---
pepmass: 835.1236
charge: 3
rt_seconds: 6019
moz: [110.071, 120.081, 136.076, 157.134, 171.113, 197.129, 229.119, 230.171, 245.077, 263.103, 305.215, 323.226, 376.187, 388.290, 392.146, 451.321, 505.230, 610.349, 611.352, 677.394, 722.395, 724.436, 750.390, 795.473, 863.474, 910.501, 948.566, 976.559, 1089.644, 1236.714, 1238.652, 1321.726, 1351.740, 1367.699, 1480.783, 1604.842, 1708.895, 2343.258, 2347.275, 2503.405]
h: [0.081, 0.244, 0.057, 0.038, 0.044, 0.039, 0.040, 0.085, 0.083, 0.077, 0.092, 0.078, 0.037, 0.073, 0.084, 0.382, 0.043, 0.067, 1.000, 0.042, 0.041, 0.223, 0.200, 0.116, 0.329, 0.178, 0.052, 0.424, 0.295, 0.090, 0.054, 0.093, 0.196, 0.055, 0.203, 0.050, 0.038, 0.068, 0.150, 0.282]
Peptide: LGANSGLHIIIFDEIDAIC(cam)K(tmtpro) (almost certain)
Modified residues: carbamidomethylation on C19 and a TMTpro tag on K20
Elemental formula: C106[13C]7H184N26[15N]2O33S
Theoretical neutral mass: 2502.3477 Da
Explained intensity: 80%
Backbone bonds with an ion: 13 of 19
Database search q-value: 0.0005
Observed mass: 2502.349 Da
Ion assignments: y1 451.321, y2 611.352, y3 724.436, y4 795.473, y5 910.501, b2 171.113, b8 750.390, b9 863.474, b10 976.559, b11 1089.644, b12 1236.714, b13 1351.740, b14 1480.783, b16 1708.895, b12-NH3++ 610.349, a8 722.395, a10 948.566, internal ID 229.119, internal DE 245.077, internal FD 263.103, internal IFD 376.187, internal FDE 392.146, internal IFDE 505.230, H immonium 110.071, F immonium 120.081, intact tag 305.215

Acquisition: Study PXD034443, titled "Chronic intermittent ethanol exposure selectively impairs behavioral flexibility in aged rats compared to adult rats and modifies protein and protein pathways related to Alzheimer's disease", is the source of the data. The material is from Rattus norvegicus. Sample details: material: hippocampus; time: young adult (8 weeks old at start); tmt mix: ethanol gavage and water gavage rats; fraction: 2. Proteins were digested with trypsin. MS used: Q Exactive HF.